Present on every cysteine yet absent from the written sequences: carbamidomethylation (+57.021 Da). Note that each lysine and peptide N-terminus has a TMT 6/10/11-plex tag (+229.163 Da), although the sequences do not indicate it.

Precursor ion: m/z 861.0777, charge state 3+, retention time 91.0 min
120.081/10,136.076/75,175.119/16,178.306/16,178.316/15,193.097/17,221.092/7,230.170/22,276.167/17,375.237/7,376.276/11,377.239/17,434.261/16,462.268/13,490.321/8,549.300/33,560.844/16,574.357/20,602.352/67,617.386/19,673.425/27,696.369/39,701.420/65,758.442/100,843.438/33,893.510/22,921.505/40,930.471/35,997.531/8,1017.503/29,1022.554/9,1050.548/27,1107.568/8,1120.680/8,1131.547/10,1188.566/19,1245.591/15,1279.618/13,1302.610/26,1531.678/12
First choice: FGPAVGYEGGN[+0.9840]GGGNSSFFSSVTR - 0.98
Modifications: deamidation on N11 | Share of listed intensity explained: 89% | Bond coverage: 21 of 23 | Observed mass: 2580.211 Da | Residues the ladder does not order: P3-A4, G10-N11
Peak labels: 120.081 Imm-F | 136.076 Imm-Y | 175.119 y1 | 193.097 internal-GY-CO | 221.092 internal-GY | 230.170 tag ion | 276.167 y2 | 375.237 y3 | 377.239 b1 | 434.261 b2 | 462.268 y4 | 549.300 y5 | 574.357 a4 | 602.352 b4 | 673.425 a5 | 696.369 y6 | 701.420 b5 | 758.442 b6 | 843.438 y7 | 893.510 a7 | 921.505 b7 | 930.471 y8 | 1017.503 y9 | 1022.554 a8 | 1050.548 b8 | 1107.568 b9 | 1131.547 y10 | 1188.566 y11 | 1245.591 y12 | 1279.618 b11 | 1302.610 y13 | 1531.678 y16

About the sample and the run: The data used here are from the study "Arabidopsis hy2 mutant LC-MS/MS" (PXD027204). The sample derives from Arabidopsis thaliana. Recorded for this sample: strain: Col-4; material: seedlings; genotype: wild type; medium: half-strength Murashige and Skoog, 1% sucrose, agar; fraction: 5. Digestion of the proteins employed trypsin. Fragmentation by HCD; spectra measured on Orbitrap Fusion Lumos.